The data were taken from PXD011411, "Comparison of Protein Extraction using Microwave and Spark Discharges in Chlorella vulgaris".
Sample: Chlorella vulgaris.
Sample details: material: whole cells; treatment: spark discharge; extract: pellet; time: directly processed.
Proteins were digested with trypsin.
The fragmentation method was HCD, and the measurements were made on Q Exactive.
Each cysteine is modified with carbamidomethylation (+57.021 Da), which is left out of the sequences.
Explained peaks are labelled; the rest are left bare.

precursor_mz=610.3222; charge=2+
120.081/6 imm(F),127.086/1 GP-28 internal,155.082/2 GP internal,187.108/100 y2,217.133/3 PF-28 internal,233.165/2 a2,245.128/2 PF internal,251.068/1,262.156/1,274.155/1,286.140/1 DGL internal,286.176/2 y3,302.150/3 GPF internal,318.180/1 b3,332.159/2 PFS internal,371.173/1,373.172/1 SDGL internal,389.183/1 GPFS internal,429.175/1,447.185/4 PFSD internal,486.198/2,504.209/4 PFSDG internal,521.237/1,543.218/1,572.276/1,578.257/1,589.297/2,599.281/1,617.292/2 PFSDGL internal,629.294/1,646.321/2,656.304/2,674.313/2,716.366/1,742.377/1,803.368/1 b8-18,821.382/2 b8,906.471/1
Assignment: FLGPFSDGLVPA, low, 55%
Observed mass: 1218.630 Da